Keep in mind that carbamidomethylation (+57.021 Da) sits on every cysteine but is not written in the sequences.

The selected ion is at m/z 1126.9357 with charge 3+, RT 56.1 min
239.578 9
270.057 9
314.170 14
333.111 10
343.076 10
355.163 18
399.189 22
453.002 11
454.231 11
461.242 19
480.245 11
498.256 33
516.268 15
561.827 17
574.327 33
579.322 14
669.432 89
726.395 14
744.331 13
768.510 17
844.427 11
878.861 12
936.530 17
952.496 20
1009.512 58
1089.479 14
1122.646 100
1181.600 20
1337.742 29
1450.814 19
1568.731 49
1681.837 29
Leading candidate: DLSTVVSQELECVNQIIISQPQEVPAQLLK
Confidence: low
Alternative assignments: none found
Neutral mass: 3377.785 Da
Interpreted peaks: int(PQE) 355.16 | b4-H2O 399.19 | int(PQEV) 454.23 | b5-H2O 498.26 | b5 516.27 | y10 2+ 561.83 | y6 669.43 | y7 768.51 | y10 1122.65 | y12 1337.74 | y13 1450.81

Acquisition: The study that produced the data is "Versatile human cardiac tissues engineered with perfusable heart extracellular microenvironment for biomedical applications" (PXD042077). The material is from Sus scrofa domesticus. Conditions of this sample: material: decellularized heart extracellular matrix hydrogel. Peptides were generated by digestion with trypsin. Fragment spectra were generated by HCD and measured on Q Exactive HF.